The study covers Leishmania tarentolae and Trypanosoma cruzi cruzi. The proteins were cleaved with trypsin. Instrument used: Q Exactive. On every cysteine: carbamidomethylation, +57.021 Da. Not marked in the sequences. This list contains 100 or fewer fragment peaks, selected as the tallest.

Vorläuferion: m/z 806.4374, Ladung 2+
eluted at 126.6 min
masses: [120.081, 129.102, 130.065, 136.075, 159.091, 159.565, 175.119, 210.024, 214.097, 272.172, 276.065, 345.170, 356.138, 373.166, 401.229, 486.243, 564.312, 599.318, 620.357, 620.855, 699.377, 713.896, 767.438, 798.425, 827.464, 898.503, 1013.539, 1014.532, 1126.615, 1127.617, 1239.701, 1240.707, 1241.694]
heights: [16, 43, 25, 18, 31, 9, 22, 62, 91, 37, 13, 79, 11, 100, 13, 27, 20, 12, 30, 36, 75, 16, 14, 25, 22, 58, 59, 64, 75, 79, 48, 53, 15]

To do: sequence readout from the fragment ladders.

The precursor m/z of 806.4374 at charge 2+ translates to a neutral mass of 1610.860 Da.

y series | from C-terminus | start H2O + H+ (19.018):
y1 175.119: +156.101 = R
y2 272.172: +97.053 = P
y? 699.377: +427.205 = an unread stretch
y? 827.464: +128.087 = K
y? 898.503: +71.039 = A
y? 1013.539: +115.036 = D
y? 1126.615: +113.076 = L/I
y? 1239.701: +113.086 = L/I
From the final y ion to the full peptide (MH+): 372.17 = perhaps W + W

The b series is read from the N-terminus and starts from a proton (1.007):
b2 373.166: +372.159 = perhaps W + W
b3 486.243: +113.077 = L/I

These steps get as far as (372.159 Da)LLDAK(427.205 Da)PR, leaving the gaps open. L = Leu or Ile.

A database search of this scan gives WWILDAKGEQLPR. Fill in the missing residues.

The gap of 372.159 is WW, calculated 372.159.
The gap of 427.205 is GEQL, calculated 427.207.
The whole peptide comes to 1610.857 Da, against 1610.860 measured.

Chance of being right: 0.99
Fragment assignments:
159.091	W immonium
175.119	y(1)
272.172	y(2)
345.170	a(2)
373.166	b(2)
486.243	b(3)
620.357	y(11)++
620.855	y(11)++ isotope
699.377	y(6)
827.464	y(7)
898.503	y(8)
1013.539	y(9)
1126.615	y(10)
1127.617	y(10) isotope
1239.701	y(11)
1240.707	y(11) isotope